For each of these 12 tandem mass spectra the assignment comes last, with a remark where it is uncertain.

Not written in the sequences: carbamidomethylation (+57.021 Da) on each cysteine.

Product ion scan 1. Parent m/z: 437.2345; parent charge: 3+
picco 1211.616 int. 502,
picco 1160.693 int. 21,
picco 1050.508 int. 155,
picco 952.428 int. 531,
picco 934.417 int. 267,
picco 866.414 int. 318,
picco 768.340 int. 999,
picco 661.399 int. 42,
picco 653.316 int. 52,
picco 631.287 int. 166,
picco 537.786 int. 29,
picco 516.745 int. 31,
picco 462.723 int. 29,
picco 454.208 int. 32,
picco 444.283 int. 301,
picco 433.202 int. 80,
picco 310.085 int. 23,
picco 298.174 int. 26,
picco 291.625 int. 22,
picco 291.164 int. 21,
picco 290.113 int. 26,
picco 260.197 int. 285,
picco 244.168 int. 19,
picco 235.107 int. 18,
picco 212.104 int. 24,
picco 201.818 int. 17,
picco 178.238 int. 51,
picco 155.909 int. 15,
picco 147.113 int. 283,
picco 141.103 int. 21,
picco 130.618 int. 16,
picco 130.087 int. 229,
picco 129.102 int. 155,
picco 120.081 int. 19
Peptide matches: not identified

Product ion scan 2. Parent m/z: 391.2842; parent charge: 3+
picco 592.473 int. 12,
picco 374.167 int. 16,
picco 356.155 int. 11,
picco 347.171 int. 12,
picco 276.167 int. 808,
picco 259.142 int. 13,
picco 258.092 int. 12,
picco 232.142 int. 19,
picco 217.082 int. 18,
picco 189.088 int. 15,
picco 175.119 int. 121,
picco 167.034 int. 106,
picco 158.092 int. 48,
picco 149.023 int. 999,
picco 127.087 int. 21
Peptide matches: not identified

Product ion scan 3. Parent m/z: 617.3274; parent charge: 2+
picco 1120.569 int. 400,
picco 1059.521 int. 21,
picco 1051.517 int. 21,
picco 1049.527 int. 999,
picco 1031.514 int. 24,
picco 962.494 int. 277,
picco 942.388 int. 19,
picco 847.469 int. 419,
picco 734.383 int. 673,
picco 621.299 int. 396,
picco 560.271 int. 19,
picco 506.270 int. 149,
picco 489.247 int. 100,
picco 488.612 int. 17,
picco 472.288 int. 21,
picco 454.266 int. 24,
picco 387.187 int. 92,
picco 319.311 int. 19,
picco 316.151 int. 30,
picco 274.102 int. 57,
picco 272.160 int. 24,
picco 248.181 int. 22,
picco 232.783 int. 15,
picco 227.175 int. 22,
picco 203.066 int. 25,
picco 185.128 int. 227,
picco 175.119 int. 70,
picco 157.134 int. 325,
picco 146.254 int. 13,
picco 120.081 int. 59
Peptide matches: unidentified

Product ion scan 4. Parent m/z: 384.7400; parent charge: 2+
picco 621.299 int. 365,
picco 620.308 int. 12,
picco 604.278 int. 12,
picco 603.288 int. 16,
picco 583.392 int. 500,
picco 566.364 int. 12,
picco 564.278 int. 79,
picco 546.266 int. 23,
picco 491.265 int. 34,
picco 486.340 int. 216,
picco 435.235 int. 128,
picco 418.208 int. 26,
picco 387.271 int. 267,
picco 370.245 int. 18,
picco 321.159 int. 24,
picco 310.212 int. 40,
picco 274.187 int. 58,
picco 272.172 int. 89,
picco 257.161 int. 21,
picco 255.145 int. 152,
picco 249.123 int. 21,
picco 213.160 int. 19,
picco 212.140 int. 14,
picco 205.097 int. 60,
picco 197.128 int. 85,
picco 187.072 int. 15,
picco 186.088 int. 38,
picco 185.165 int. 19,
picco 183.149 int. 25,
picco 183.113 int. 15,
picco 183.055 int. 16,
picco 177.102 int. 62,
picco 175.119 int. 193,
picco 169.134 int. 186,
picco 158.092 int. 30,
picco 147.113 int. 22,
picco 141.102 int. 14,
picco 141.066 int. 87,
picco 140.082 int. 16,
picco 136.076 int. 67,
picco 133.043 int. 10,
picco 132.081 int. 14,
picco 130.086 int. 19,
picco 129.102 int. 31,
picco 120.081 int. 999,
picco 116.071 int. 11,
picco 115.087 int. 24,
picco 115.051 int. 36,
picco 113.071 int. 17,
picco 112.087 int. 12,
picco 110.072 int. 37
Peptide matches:
1) GGAPVLVR [fairly high, 95%]
Monoisotopic mass: 767.4654 Da
Bonds covered: 6 of 7
Matched peaks:
112.087  imm. R-NH3
115.051  b2
158.092  a3
175.119  y1
186.088  b3
257.161  y2-NH3
274.187  y2
310.212  internal PVL
370.245  y3-NH3
387.271  y3
486.340  y4
566.364  y5-NH3
583.392  y5

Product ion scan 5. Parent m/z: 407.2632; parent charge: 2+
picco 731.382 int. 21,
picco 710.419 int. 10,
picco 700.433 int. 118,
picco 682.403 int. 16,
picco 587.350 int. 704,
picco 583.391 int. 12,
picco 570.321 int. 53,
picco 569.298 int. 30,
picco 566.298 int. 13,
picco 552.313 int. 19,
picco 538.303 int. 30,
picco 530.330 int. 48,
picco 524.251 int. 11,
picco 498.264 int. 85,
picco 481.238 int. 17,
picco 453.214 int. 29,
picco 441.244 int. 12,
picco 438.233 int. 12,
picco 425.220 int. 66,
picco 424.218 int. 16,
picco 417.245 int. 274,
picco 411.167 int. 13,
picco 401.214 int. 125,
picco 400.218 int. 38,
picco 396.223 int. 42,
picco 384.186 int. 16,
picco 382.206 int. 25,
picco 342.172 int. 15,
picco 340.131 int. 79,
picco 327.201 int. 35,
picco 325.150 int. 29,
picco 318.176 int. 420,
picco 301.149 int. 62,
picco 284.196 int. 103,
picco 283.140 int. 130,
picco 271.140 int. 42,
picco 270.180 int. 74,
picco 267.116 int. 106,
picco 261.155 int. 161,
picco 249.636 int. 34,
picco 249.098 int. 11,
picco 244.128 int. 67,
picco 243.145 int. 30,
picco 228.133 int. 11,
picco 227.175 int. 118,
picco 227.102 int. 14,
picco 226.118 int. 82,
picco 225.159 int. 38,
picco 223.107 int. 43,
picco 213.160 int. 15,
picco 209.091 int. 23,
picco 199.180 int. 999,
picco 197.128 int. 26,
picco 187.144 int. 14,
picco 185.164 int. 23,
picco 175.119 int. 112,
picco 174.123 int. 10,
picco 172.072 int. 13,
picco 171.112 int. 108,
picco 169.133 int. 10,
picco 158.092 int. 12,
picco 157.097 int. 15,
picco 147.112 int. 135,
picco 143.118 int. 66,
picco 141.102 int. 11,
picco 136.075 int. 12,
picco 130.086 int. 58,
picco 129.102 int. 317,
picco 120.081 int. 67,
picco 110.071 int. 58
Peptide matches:
1) LIGLVGNK [high, 98%]
Monoisotopic mass: 812.5120 Da
Bonds covered: 7 of 7
Matched peaks:
129.102  y1-H2O
130.086  y1-NH3
143.118  internal IG-CO
147.112  y1
157.097  internal VG
171.112  internal IG
172.072  internal GN
185.164  internal LV-CO
199.180  a2
213.160  internal LV
227.175  b2
243.145  y2-H2O
244.128  y2-NH3
261.155  y2
270.180  internal GLV
271.140  internal VGN
284.196  b3
301.149  y3-NH3
318.176  y3
327.201  internal GLVG
400.218  y4-NH3
417.245  y4
530.330  y5
570.321  y6-NH3
587.350  y6
700.433  y7

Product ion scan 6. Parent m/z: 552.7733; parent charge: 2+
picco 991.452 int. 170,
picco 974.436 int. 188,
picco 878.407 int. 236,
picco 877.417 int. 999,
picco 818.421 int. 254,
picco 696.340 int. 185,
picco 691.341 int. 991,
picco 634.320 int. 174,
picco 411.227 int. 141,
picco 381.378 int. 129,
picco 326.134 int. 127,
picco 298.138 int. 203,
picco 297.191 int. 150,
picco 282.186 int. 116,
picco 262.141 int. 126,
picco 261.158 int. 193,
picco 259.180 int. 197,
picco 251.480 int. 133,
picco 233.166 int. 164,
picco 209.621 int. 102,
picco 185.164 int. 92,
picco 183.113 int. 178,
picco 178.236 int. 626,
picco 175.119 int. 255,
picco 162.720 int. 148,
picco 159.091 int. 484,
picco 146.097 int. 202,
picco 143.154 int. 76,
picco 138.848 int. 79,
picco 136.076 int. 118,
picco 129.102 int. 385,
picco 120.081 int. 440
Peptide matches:
1) LNWGCWIR [fairly high, 95%]
Monoisotopic mass: 1103.5335 Da
Bonds covered: 5 of 7
Matched peaks:
159.091  imm. W
175.119  y1
634.320  y4
691.341  y5
877.417  y6
974.436  y7-NH3
991.452  y7

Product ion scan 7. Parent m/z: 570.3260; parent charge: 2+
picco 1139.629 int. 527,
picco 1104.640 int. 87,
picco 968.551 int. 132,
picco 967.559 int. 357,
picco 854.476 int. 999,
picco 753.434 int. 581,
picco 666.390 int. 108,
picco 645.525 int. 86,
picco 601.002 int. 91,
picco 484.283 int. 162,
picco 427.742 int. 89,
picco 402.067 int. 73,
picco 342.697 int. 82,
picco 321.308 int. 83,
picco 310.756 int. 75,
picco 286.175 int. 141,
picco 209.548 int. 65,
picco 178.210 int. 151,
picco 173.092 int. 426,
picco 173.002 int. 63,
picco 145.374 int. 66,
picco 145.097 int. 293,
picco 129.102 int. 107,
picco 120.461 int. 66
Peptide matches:
1) TALTSSIYRK [medium, 80%]
Matched peaks:
129.102  y1-H2O
145.097  a2
173.092  b2
286.175  b3
427.742  y7 2+
484.283  y8 2+
666.390  y5
753.434  y6
854.476  y7
967.559  y8

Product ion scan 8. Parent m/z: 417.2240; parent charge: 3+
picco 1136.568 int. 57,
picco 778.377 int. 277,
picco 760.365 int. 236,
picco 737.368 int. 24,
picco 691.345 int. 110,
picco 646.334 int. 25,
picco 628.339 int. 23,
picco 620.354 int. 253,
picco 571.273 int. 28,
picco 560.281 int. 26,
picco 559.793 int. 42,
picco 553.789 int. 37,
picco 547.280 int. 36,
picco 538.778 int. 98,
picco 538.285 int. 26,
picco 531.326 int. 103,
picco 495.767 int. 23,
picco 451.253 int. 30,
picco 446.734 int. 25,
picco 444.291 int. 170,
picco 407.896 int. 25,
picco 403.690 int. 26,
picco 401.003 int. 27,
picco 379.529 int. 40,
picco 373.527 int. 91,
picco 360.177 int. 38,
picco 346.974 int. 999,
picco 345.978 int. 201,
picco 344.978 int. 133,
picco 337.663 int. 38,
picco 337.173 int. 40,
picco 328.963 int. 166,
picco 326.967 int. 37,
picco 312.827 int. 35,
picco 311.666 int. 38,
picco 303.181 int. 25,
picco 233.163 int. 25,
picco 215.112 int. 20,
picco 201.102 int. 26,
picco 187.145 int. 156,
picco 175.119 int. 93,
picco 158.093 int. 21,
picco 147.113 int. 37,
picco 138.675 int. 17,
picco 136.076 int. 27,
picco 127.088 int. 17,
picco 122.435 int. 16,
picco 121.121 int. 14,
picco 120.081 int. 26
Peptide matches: not identified

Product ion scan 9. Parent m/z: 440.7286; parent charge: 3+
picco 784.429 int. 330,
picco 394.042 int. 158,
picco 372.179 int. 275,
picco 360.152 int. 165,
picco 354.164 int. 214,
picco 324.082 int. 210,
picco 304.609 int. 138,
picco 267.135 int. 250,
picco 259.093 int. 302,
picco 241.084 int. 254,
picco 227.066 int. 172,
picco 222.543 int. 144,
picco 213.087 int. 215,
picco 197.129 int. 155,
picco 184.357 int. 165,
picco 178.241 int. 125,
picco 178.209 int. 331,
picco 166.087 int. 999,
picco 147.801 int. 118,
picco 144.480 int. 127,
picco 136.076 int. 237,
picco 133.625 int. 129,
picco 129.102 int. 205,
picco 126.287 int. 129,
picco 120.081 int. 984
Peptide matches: unknown

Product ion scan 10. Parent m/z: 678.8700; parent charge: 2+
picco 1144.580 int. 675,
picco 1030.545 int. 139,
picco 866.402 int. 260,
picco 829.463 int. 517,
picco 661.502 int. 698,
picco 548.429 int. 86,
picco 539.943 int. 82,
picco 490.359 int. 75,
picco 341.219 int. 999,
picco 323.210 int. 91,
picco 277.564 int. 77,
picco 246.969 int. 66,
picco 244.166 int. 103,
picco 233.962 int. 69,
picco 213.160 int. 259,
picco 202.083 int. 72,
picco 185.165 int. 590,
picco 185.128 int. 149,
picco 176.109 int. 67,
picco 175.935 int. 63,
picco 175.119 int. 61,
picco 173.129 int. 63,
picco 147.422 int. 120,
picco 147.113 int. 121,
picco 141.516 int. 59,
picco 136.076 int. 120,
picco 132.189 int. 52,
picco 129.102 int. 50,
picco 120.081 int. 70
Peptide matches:
1) VLNSNPLFMPPK [fairly high, 95%]
Monoisotopic mass: 1355.7271 Da
Bonds covered: 6 of 11
Matched peaks:
120.081  imm. F
129.102  y1-H2O
147.113  y1
185.165  a2
202.083  internal NS
213.160  b2
244.166  y2
323.210  y3-H2O
341.219  y3
829.463  y7
1030.545  y9
1144.580  y10

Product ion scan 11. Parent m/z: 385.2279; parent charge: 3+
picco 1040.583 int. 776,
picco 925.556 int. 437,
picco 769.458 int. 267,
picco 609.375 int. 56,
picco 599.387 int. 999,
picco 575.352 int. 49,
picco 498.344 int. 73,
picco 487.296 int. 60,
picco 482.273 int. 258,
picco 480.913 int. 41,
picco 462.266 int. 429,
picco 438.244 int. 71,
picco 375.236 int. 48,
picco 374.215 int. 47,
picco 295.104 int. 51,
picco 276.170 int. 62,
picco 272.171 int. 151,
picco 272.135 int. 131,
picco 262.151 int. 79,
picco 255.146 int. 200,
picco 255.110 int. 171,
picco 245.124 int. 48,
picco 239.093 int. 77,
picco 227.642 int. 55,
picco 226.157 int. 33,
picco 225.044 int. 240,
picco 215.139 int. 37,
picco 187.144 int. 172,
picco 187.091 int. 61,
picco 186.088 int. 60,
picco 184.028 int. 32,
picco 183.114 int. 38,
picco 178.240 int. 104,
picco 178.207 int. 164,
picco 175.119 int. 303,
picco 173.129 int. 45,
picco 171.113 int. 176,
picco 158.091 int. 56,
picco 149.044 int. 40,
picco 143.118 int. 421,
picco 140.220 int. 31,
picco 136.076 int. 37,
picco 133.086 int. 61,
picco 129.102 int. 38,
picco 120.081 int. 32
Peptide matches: no confident match

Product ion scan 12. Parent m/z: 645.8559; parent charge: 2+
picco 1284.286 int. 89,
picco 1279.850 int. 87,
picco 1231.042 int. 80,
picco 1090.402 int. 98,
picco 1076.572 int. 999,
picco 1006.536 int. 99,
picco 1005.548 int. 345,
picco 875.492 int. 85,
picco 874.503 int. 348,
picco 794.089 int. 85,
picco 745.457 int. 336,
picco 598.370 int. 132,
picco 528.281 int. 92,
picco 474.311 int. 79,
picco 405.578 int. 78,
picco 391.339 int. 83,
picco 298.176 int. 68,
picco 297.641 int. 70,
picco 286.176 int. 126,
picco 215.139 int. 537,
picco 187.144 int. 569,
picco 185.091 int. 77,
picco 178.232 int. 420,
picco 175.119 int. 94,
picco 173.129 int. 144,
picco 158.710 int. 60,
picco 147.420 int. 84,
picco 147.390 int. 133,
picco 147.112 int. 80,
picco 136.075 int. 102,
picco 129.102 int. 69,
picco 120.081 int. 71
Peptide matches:
1) TLAMETAVLVSR [fairly high, 85%]
Monoisotopic mass: 1289.7013 Da
Bonds covered: 6 of 11
Matched peaks:
175.119  y1
187.144  a2
215.139  b2
286.176  b3
474.311  y4
745.457  y7
874.503  y8
1005.548  y9
1076.572  y10

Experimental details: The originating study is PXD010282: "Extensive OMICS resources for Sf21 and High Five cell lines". Species in the dataset: Spodoptera frugiperda and Trichoplusia ni. The digesting enzyme was trypsin. The peak lists were processed by MaxQuant, which moves fragments of known charge to their 1+ m/z.